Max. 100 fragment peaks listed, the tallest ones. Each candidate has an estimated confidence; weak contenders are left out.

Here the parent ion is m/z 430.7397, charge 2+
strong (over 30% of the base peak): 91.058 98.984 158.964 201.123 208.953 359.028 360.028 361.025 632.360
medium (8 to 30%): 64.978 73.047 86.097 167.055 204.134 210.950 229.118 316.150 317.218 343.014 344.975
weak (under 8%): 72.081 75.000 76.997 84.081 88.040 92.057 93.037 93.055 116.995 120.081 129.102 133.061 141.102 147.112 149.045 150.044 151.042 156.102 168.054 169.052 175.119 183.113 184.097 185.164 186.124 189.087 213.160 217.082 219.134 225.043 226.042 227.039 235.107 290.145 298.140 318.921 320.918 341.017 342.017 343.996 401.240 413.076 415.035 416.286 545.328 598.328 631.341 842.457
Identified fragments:
ion	m/z
y(1) +K	147.11
y(2) +G	204.13
y(3) +L	317.22
y(4) +V	416.29
y(5) +E	545.33
y(6) +S	632.36
b(2) +DI	229.12
b(3) +S	316.15
y(1)-H2O	129.10
y(2)-H2O	186.12
b(3)-H2O	298.14
a(1)	88.04
a(2)	201.12
Imm-V	72.08
Imm-K-NH3	84.08
Imm-L/I	86.10
Call: DISEVLGK (prob. 99%)
PTMs: none
Formula: C37H65N9O14
Calculated mass: 859.4651 Da
Precursor error: -0.3 ppm
Matched intensity: 29%
Source protein: TPR repeat protein (NVIE_008090, A0A060HN84)

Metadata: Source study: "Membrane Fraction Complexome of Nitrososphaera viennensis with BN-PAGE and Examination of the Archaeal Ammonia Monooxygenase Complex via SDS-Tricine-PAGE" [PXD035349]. The analysed material came from Nitrososphaera viennensis EN76. Conditions of this sample: strain: EN76; material: membrane fraction; medium: freshwater medium with ammonium chloride and pyruvate; setting: continuous bioreactor culture; extract: n-dodecyl-beta-D-maltoside solubilised membrane proteins, gel bands. Enzymatic digestion was performed using trypsin. The mass spectrometer used for acquisition was Q Exactive HF. Where isotope peaks gave a fragment's charge, it was converted to its singly charged m/z.